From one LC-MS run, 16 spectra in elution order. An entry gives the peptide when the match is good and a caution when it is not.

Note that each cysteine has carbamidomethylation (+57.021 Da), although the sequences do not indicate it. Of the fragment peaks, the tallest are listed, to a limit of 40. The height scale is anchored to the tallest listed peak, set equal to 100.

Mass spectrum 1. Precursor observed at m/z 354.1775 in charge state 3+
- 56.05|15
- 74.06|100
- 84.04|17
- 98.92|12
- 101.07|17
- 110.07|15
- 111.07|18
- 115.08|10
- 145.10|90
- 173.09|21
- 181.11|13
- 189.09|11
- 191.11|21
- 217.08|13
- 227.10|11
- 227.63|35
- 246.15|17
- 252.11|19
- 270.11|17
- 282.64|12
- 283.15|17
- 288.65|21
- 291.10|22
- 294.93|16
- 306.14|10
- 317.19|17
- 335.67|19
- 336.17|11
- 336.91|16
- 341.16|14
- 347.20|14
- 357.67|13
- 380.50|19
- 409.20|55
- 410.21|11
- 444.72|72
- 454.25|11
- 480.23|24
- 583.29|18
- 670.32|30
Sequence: TAAFSEHAAR
Assignment confidence: 0.99
PTMs: none
Explained intensity: 62%
Marked peaks: 74.06 a(1); 145.10 a(2); 444.72 y(8)^2; 409.20 y(7)^2; 227.63 y(4)^2; 670.32 y(6); 480.23 y(9)^2; 173.09 b(2); 335.67 y(6)^2; 583.29 y(5); 283.15 y(5)-18^2; 317.19 y(3); 246.15 y(2); 110.07 Imm-H; 217.08 int. SE; 189.09 int. SE-28; 454.25 y(4)

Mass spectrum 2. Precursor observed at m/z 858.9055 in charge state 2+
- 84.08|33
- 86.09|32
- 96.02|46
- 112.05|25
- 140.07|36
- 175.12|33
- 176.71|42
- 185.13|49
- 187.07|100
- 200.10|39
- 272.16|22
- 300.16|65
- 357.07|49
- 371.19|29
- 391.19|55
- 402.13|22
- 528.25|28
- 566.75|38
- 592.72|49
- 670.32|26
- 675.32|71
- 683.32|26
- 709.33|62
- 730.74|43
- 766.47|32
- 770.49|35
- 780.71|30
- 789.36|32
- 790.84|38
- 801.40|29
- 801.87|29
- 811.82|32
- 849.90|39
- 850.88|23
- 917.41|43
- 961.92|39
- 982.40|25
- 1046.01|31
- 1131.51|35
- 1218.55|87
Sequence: DALAQSDVQNFHESR
Assignment confidence: 0.99
PTMs: none
Explained intensity: 48%
Marked peaks: 187.07 b(2); 1218.55 y(10); 675.32 y(5); 300.16 b(3); 709.33 y(12)^2; 391.19 y(3); 917.41 y(7); 849.90 parent-18^2; 1131.51 y(9); 175.12 y(1); 86.09 Imm-L/I; 789.36 y(6); 801.40 y(14)^2; 371.19 b(4); 528.25 y(4); 272.16 a(3)

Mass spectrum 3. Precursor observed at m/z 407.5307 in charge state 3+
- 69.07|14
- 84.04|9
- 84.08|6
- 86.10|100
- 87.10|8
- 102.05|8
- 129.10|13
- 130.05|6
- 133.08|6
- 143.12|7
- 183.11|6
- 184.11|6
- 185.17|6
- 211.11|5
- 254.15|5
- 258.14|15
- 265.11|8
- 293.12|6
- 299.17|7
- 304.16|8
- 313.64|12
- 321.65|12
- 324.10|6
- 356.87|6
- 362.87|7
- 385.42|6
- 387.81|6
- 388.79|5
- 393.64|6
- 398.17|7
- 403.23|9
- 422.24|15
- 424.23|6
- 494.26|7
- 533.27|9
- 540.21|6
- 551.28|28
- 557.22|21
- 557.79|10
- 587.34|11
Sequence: SM[Oxidation]HQGIEFQK
Assignment confidence: 0.90
PTMs: oxidation on M2
Explained intensity: 50%
Marked peaks: 86.10 Imm-L/I; 551.28 y(4); 557.22 b(5); 258.14 y(2)-17; 422.24 y(3); 129.10 y(1)-18; 533.27 y(4)-18; 102.05 Imm-E; 87.10 Imm-L/I isotope; 84.08 Imm-K-17

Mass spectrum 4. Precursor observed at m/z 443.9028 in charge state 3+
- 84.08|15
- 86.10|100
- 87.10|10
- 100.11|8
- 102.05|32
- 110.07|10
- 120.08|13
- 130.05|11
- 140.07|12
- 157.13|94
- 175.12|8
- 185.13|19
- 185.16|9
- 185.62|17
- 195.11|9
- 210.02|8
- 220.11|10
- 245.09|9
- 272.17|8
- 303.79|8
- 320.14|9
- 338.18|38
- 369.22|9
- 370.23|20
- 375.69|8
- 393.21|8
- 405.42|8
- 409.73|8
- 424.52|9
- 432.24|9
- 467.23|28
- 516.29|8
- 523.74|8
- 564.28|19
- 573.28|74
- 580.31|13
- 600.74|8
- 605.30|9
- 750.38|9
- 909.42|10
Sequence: AIVHAEELEYR
Assignment confidence: 0.99
PTMs: none
Explained intensity: 68%
Marked peaks: 86.10 Imm-L/I; 157.13 a(2); 573.28 y(9)^2; 338.18 y(2); 102.05 Imm-E; 467.23 y(3); 185.13 b(2); 564.28 y(9)-18^2; 580.31 y(4); 110.07 Imm-H; 909.42 y(7); 87.10 Imm-L/I isotope; 432.24 b(8)^2; 750.38 b(7); 523.74 y(8)^2; 375.69 b(7)^2; 175.12 y(1)

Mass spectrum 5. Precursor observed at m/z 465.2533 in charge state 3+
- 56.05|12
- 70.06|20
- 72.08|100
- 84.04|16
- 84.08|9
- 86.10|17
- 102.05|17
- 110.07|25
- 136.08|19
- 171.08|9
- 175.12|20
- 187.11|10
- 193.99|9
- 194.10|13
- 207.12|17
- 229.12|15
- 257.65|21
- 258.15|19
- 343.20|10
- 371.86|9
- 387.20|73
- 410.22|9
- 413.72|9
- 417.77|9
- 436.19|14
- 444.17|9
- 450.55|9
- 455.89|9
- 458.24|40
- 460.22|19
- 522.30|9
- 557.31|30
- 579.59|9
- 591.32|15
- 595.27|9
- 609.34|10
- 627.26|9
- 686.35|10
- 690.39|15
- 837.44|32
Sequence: AVHTLSVEVAPDR
Assignment confidence: 0.99
PTMs: none
Explained intensity: 64%
Marked peaks: 72.08 Imm-V; 387.20 y(3); 458.24 y(4); 837.44 b(8); 557.31 y(5); 110.07 Imm-H; 70.06 Imm-P; 175.12 y(1); 102.05 Imm-E; 86.10 Imm-L/I; 84.04 Imm-E-18; 229.12 int. VE; 591.32 b(6)-18; 194.10 y(3)^2; 609.34 b(6); 686.35 y(6); 187.11 int. SV; 522.30 b(5)

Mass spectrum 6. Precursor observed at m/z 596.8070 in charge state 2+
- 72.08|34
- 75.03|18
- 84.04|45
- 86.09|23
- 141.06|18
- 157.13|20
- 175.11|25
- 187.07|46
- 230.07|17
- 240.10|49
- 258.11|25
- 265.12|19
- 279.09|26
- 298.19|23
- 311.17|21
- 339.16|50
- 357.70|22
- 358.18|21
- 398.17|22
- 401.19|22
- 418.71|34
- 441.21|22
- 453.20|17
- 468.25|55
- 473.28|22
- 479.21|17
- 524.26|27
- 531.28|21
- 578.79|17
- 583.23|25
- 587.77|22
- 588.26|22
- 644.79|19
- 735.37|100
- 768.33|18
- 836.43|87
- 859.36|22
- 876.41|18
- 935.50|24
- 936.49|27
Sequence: EQVTGFENLR
Assignment confidence: 0.90
PTMs: none
Explained intensity: 49%
Marked peaks: 735.37 y(6); 836.43 y(7); 468.25 y(8)^2; 339.16 b(3)-18; 240.10 b(2)-18; 84.04 Imm-E-18; 418.71 y(7)^2; 72.08 Imm-V; 936.49 y(8) isotope; 258.11 b(2); 935.50 y(8); 86.09 Imm-L/I; 531.28 y(4)

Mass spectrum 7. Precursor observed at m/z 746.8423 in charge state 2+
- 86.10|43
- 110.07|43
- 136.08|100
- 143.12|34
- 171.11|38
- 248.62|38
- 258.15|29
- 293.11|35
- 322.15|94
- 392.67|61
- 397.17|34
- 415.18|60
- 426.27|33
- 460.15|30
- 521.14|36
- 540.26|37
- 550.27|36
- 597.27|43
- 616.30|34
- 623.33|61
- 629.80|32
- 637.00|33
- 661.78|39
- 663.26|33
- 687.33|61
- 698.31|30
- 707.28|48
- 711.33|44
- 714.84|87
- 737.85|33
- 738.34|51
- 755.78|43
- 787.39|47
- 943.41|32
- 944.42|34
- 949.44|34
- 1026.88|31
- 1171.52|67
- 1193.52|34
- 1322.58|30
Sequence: GIEDEYVHLDM[Oxidation]R
Assignment confidence: 0.99
PTMs: oxidation on M11
Explained intensity: 63%
Marked peaks: 136.08 Imm-Y; 322.15 y(2); 714.84 parent-64^2; 1171.52 b(10); 687.33 y(5); 415.18 b(4); 738.34 parent-17^2; 707.28 b(6); 86.10 Imm-L/I; 597.27 y(9)^2; 110.07 Imm-H; 661.78 y(10)^2; 171.11 b(2); 550.27 y(4); 293.11 int. EY; 944.42 b(8) isotope; 1193.52 y(9); 143.12 a(2); 397.17 b(4)-18; 949.44 y(7); 737.85 parent-18^2; 943.41 b(8); 1322.58 y(10)

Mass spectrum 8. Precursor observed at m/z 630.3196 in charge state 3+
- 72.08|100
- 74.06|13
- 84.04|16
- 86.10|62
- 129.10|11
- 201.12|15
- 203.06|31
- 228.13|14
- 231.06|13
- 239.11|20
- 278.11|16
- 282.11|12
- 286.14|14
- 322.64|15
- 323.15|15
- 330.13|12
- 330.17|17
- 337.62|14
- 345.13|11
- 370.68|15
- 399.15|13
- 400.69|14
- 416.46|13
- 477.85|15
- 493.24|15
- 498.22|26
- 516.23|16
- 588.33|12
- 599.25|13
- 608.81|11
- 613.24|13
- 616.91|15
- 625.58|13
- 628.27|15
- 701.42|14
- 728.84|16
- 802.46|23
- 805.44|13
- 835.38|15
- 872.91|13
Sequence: DDVSVQVTDQTLQIEAK
Assignment confidence: 0.90
PTMs: none
Explained intensity: 52%
Marked peaks: 72.08 Imm-V; 86.10 Imm-L/I; 203.06 a(2); 498.22 b(5)-18; 802.46 y(7); 330.17 y(3)-17; 84.04 Imm-E-18; 516.23 b(5); 201.12 y(2)-17; 701.42 y(6); 74.06 y(1)^2; 399.15 b(4)-18; 231.06 b(2); 588.33 y(5); 330.13 b(3)

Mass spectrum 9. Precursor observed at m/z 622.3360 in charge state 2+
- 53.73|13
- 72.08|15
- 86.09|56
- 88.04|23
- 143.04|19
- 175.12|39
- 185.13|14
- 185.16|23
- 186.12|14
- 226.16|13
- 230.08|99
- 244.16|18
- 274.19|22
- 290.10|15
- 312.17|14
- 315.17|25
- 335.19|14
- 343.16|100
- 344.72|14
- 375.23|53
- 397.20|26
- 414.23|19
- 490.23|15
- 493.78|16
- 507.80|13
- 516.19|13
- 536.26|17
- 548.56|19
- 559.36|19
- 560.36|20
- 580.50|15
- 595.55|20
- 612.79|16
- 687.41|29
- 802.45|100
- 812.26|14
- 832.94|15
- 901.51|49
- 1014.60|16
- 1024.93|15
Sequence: DNLVDQALTVR
Assignment confidence: 0.99
PTMs: none
Explained intensity: 63%
Marked peaks: 343.16 b(3); 802.45 y(7); 230.08 b(2); 86.09 Imm-L/I; 375.23 y(3); 901.51 y(8); 175.12 y(1); 687.41 y(6); 315.17 a(3); 88.04 a(1); 274.19 y(2); 559.36 y(5); 1014.60 y(9); 72.08 Imm-V; 185.13 int. AL; 507.80 y(9)^2

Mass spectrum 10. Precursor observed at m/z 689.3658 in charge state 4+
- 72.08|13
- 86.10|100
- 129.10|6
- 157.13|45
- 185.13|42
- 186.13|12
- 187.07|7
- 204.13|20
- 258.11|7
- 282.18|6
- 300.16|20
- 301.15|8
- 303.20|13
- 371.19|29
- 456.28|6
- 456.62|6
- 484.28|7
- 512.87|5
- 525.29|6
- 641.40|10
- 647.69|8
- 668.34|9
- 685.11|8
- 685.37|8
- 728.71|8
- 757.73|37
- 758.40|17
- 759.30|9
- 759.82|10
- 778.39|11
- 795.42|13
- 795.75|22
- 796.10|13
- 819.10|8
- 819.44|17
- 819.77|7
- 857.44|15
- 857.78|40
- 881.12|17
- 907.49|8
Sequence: LADALSDEARPDAVAPLAAHEPVAAVGK
Assignment confidence: 0.90
PTMs: none
Explained intensity: 81%
Marked peaks: 86.10 Imm-L/I; 157.13 a(2); 185.13 b(2); 857.78 y(26)^3 isotope; 757.73 y(23)^3; 371.19 b(4); 795.75 y(24)^3 isotope; 204.13 y(2); 300.16 b(3); 819.44 y(25)^3 isotope; 881.12 y(27)^3; 857.44 y(26)^3; 303.20 y(3); 795.42 y(24)^3; 72.08 Imm-V; 641.40 y(7); 668.34 b(7)-18; 728.71 y(22)^3; 685.11 parent-17^4; 907.49 y(9); 819.10 y(25)^3; 258.11 int. ADA; 484.28 b(5); 282.18 int. APL; 456.28 a(5); 525.29 y(11)^2

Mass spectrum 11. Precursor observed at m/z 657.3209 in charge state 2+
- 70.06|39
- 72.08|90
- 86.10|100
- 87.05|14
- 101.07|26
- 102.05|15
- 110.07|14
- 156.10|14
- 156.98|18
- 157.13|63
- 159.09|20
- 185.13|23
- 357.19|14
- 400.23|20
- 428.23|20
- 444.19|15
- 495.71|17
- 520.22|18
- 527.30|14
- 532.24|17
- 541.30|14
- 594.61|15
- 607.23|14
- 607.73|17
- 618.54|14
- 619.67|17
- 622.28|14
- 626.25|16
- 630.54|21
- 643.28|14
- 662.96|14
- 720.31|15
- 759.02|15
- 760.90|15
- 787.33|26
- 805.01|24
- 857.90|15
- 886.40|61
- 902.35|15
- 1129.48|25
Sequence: ALGWVLEEEHM
Assignment confidence: 0.90
PTMs: none
Explained intensity: 51%
Marked peaks: 86.10 Imm-L/I; 72.08 Imm-V; 157.13 a(2); 886.40 y(7); 787.33 y(6); 1129.48 y(9); 185.13 b(2); 159.09 Imm-W; 428.23 b(4); 102.05 Imm-E; 110.07 Imm-H; 357.19 int. LGW; 527.30 b(5)

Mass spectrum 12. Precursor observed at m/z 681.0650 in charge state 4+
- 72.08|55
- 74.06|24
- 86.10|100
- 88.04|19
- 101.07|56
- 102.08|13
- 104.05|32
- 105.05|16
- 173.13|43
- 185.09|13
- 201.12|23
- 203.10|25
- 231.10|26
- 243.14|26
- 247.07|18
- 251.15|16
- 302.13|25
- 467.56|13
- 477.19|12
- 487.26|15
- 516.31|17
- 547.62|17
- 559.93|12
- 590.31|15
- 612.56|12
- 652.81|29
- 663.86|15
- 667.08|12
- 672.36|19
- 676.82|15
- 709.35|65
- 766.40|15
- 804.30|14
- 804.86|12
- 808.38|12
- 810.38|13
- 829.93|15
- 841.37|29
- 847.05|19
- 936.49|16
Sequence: EGEIEMDMQQILSDEEVNDKNVR
Assignment confidence: 0.60
Marked peaks: 86.10 Imm-L/I; 709.35 y(12)^2; 101.07 Imm-Q; 72.08 Imm-V; 104.05 Imm-M; 652.81 y(11)^2; 88.04 Imm-D; 676.82 parent-17^4; 829.93 y(14)^2; 487.26 y(8)^2; 804.30 b(7)

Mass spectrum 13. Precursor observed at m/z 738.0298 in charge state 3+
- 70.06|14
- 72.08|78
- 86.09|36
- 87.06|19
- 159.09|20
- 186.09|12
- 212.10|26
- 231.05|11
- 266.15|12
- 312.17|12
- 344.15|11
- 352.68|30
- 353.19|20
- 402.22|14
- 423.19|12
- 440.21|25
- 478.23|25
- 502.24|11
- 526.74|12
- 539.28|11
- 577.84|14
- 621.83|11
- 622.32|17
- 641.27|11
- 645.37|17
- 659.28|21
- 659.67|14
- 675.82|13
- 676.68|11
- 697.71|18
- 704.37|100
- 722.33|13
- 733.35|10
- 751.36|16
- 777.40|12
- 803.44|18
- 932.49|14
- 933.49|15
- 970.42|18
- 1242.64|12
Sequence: NAASWEPDVPNVEVPFTPSR
Assignment confidence: 0.90
PTMs: none
Explained intensity: 65%
Marked peaks: 704.37 y(6); 72.08 Imm-V; 352.68 y(6)^2; 212.10 int. PN; 440.21 int. PNVE; 659.28 b(6); 159.09 Imm-W; 87.06 a(1); 803.44 y(7); 970.42 b(9); 622.32 int. PDVPNV; 933.49 y(8) isotope; 70.06 Imm-P; 932.49 y(8); 402.22 y(7)^2; 777.40 y(14)^2; 186.09 b(2); 1242.64 y(11); 621.83 y(11)^2; 641.27 b(6)-18; 344.15 b(4); 539.28 int. PNVEV

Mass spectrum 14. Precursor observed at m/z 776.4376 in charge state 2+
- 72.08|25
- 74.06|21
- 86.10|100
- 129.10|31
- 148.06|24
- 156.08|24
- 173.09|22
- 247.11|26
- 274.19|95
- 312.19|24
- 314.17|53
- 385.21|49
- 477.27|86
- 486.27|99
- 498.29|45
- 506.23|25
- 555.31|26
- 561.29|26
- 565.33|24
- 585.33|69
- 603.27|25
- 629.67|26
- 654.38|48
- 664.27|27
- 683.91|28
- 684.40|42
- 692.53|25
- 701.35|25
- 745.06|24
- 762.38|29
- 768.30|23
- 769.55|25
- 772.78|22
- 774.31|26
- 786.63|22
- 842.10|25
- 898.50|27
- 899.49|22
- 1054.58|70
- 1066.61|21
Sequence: ALEALGVDVVVPDVR
Assignment confidence: 0.99
PTMs: none
Explained intensity: 52%
Marked peaks: 86.10 Imm-L/I; 486.27 y(4); 274.19 y(2); 1054.58 y(10); 585.33 y(5); 314.17 b(3); 385.21 b(4); 654.38 b(7); 498.29 b(5); 684.40 y(6); 898.50 y(8); 555.31 b(6); 72.08 Imm-V; 1066.61 b(11)

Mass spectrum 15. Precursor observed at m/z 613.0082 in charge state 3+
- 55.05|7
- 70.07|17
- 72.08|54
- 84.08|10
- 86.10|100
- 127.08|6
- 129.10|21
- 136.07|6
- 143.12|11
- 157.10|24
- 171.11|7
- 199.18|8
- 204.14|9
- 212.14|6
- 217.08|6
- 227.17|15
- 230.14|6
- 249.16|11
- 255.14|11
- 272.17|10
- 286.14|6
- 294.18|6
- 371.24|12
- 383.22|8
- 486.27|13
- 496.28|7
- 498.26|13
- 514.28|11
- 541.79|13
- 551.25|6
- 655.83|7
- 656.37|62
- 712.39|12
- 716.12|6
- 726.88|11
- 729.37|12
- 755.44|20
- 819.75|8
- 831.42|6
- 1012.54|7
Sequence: LLDTAPTLADAVGLDVPR
Assignment confidence: 0.99
PTMs: none
Explained intensity: 74%
Marked peaks: 86.10 Imm-L/I; 656.37 y(6); 72.08 Imm-V; 157.10 int. VG; 129.10 int. VG-28; 755.44 y(7); 70.07 Imm-P; 227.17 b(2); 498.26 y(10)-17^2; 486.27 y(4); 371.24 y(3); 712.39 b(7); 255.14 y(2)-17; 143.12 int. AV-28; 514.28 b(5); 272.17 y(2); 199.18 a(2); 1012.54 y(10); 171.11 int. AV; 496.28 b(5)-18

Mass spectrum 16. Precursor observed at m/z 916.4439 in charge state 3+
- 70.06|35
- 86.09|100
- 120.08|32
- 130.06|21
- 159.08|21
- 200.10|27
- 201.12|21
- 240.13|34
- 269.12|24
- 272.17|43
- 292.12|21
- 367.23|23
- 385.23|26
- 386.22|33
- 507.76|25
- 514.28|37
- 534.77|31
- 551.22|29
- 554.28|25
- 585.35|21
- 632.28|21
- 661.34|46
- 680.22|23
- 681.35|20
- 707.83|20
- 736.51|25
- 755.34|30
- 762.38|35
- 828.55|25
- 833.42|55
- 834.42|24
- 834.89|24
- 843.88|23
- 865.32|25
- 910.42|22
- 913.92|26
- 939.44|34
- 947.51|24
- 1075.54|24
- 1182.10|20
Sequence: AQSLLEEAGYGDGFSFELATFQNPR
Assignment confidence: 0.90
PTMs: none
Explained intensity: 48%
Marked peaks: 86.09 Imm-L/I; 833.42 y(7); 661.34 y(5); 272.17 y(2); 514.28 y(4); 762.38 y(6); 70.06 Imm-P; 386.22 y(3); 120.08 Imm-F; 200.10 b(2); 269.12 b(3)-18; 1075.54 y(9); 834.89 y(15)-17^2; 910.42 parent-18^3; 201.12 int. SL

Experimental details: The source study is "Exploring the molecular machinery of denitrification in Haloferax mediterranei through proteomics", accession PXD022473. The sample originates from Haloferax mediterranei ATCC 33500. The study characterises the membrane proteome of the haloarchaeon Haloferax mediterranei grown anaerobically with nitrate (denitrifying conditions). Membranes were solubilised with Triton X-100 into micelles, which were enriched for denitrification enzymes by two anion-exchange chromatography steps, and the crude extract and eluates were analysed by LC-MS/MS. Membrane pellet solubilised with Triton X-100, enriched by DEAE-Sepharose then Q-Sepharose; TCA precipitation, reduction, alkylation, trypsin in-solution digestion, C18 desalting; Agilent 1290 LC with AdvanceBio peptide mapping column, 6550 QTOF, positive ESI, Auto MS/MS top 20. Proteins were subjected to digestion with trypsin. Acquired with CID fragmentation.